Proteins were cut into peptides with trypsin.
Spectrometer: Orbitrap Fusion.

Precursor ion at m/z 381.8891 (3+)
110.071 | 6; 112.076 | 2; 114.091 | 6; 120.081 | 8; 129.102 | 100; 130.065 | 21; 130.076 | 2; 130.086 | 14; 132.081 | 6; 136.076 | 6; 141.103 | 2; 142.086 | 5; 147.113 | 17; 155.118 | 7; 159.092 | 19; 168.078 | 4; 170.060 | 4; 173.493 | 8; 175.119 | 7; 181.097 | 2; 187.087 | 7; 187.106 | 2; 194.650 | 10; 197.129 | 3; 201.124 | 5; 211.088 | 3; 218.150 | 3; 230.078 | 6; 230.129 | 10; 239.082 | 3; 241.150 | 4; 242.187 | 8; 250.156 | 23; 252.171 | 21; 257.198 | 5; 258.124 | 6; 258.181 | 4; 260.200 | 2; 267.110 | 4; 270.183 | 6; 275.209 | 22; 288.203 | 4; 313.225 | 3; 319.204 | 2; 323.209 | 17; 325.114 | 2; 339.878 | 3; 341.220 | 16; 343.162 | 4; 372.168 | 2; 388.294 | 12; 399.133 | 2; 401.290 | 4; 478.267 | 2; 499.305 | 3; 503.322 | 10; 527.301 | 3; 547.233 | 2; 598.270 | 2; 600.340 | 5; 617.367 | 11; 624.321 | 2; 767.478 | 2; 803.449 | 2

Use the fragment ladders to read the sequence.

A neutral mass of 1142.645 Da follows from the precursor at m/z 381.8891 with charge 3+.

Stepping through the y ions from the C-terminus, beginning from water plus a proton (19.018):
y1 147.113: +128.095 = K
y2 275.209: +128.096 = K
y3 388.294: +113.085 = L/I
y4 503.322: +115.028 = D
y5 617.367: +114.045 = N
y6 803.449: +186.082 = W
From the last y ion to the intact peptide (MH+): 340.20 = an unread stretch

b series (read from the N-terminus; start 1.007, a proton):
b1 142.086: +141.079 = L/I with the terminal +27.99
b2 270.183: +128.097 = K
b3 341.220: +71.037 = A
b4 527.301: +186.081 = W

Matched to [Formyl]-LKAWNDIKK, 1142.645 Da calc. Telling L from I takes more than these masses.

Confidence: 0.85
Interpreted peaks: 114.091 = a1, 129.102 = y1-H2O, 130.086 = y1-NH3, 142.086 = b1, 147.113 = y1, 159.092 = imm(W), 194.650 = y3 2+, 230.078 = int ND, 230.129 = int AW-CO, 242.187 = a2, 252.171 = b2-H2O, 257.198 = y2-H2O, 258.124 = int AW, 258.181 = y2-NH3, 270.183 = b2, 275.209 = y2, 313.225 = a3, 323.209 = b3-H2O, 341.220 = b3, 343.162 = int NDI, 372.168 = int AWN, 388.294 = y3, 499.305 = a4, 503.322 = y4, 527.301 = b4, 600.340 = y5-NH3, 617.367 = y5, 624.321 = b5-NH3, 803.449 = y6